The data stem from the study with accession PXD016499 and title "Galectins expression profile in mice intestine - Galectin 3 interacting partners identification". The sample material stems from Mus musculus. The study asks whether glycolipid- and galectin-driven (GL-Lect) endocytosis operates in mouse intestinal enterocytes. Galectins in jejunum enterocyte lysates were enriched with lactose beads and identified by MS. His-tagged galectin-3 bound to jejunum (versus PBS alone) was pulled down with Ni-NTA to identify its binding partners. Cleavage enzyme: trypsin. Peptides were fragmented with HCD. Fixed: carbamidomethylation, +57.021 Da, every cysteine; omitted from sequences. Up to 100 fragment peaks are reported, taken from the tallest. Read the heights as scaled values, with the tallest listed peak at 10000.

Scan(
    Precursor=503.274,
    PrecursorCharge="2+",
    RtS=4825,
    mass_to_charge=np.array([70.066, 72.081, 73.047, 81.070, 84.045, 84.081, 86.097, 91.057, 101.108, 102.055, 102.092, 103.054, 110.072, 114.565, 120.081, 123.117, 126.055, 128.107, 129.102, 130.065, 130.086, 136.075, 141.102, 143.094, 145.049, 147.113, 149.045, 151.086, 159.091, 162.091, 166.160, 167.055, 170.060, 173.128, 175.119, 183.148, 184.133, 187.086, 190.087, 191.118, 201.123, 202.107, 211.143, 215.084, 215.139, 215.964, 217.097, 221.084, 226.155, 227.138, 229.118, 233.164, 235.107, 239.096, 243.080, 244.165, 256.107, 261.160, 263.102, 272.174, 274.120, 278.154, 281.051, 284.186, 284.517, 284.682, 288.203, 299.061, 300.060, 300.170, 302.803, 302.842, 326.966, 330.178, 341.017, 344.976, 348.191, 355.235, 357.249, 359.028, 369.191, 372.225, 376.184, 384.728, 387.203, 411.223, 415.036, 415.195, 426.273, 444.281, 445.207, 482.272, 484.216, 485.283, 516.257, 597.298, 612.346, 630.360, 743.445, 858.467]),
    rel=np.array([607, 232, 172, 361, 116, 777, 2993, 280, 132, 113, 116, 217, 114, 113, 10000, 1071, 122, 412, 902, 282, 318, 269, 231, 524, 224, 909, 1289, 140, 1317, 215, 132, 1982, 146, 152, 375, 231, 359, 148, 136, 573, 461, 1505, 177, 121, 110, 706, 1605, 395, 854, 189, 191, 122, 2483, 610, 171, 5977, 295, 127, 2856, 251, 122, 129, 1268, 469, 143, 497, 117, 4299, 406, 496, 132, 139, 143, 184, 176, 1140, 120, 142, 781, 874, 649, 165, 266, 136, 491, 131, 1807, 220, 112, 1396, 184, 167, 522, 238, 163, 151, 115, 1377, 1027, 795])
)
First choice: FDLWSLPK
Estimated confidence: 0.99
PTMs: none; Formula: C50H72N10O12; Calculated mass: 1004.5331 Da; Intensity explained: 58%; Bonds covered: 7 of 7; Protein's organism: Mus musculus
Fragment assignments: {"70.066": "imm(P)", "84.081": "imm(K-NH3)", "86.097": "imm(L/I)", "101.108": "imm(K)", "120.081": "imm(F)", "129.102": "y1-H2O", "130.086": "y1-NH3", "147.113": "y1", "159.091": "imm(W)", "173.128": "SL-CO internal", "183.148": "LP-CO internal", "201.123": "SL internal", "211.143": "LP internal", "226.155": "y2-H2O", "227.138": "y2-NH3", "229.118": "DL internal", "235.107": "a2", "244.165": "y2", "256.107": "WS-H2O internal", "263.102": "b2", "272.174": "LW-CO internal", "274.120": "WS internal", "300.170": "LW internal", "348.191": "a3", "357.249": "y3", "369.191": "LWS-H2O internal", "372.225": "y6^2", "376.184": "b3", "387.203": "LWS internal", "415.195": "DLW internal", "426.273": "y4-H2O", "444.281": "y4", "612.346": "y5-H2O", "630.360": "y5", "743.445": "y6", "858.467": "y7"}